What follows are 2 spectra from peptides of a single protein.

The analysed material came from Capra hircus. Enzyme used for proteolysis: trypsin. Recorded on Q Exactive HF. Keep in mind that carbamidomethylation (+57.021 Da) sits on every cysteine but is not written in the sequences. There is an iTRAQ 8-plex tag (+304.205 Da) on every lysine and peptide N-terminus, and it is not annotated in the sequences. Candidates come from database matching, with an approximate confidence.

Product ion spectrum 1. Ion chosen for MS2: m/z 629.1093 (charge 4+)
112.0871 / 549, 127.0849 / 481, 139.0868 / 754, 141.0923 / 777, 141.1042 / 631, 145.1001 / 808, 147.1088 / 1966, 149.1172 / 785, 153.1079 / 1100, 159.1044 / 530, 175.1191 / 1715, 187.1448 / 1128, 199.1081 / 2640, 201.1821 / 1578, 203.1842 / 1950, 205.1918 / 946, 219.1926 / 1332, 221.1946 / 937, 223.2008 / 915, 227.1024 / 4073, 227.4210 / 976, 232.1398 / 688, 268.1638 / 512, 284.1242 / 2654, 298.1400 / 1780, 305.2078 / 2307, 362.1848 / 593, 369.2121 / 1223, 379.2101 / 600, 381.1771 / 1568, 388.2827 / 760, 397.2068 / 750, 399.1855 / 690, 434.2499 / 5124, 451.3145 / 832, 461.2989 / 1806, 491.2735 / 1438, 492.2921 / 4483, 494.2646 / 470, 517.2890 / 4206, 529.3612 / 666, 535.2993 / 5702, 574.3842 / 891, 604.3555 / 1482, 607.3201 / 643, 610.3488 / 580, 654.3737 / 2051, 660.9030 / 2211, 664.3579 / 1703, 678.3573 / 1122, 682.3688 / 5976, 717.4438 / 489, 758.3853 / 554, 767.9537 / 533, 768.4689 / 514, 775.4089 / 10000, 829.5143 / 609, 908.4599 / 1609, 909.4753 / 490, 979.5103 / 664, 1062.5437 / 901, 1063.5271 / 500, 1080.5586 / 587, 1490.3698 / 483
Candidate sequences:
#1 ETFPEATIIKPADIFGR, confident
Fragment assignments: 775.4089 = y7; 682.3688 = b3; 535.2993 = b2; 434.2499 = b1; 492.2921 = y4; 517.2890 = b2-18; 227.1024 = internal PE; 284.1242 = internal PAD; 199.1081 = internal PE-28; 660.9030 = y9(2+); 654.3737 = a3; 298.1400 = internal PEA; 175.1191 = y1; 664.3579 = b3-18; 908.4599 = b5; 604.3555 = y8(2+); 678.3573 = y6; 1062.5437 = b7-18; 397.2068 = internal PADI; 399.1855 = internal PEAT; 232.1398 = y2; 979.5103 = b6; 607.3201 = y5; 379.2101 = y3; 362.1848 = y3-17; 1080.5586 = b7; 758.3853 = y7-17; 112.0871 = imm. R-17; 767.9537 = y11(2+); 717.4438 = y10(2+)

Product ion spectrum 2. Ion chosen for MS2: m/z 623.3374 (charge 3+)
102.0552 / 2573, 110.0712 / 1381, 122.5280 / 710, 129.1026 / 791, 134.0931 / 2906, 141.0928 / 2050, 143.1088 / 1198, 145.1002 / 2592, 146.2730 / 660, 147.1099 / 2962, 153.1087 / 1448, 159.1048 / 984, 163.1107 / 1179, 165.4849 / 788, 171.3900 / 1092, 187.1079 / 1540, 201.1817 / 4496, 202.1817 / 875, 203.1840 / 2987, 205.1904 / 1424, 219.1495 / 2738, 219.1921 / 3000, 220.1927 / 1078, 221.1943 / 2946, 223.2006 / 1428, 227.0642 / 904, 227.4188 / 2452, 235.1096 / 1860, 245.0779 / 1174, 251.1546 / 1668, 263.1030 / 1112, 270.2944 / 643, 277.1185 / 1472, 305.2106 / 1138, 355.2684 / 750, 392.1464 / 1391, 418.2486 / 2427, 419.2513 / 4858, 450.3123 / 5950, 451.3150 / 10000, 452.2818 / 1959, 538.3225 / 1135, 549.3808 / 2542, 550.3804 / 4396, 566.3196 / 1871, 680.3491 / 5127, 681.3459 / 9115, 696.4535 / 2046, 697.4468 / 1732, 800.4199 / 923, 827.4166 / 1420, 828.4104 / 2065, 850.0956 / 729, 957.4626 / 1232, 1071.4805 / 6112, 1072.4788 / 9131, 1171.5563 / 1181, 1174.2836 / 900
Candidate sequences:
#1 NFDFEDVFVK, confident
Fragment assignments: 451.3150 = y1; 1072.4788 = b6; 681.3459 = b3; 419.2513 = b1; 550.3804 = y2; 102.0552 = imm. E; 828.4104 = b4; 566.3196 = b2; 697.4468 = y3; 957.4626 = b5; 1171.5563 = b7; 305.2106 = intact tag; 538.3225 = a2; 800.4199 = a4

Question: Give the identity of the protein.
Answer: NADH dehydrogenase [ubiquinone] 1 alpha subcomplex subunit 9, mitochondrial (NDUFA9, A0A8C2QSR2).

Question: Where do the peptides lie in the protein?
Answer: NFDFEDVFVK (170-179), ETFPEATIIKPADIFGR (225-241).

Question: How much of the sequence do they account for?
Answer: Sequence coverage: 27/412 residues, 7%.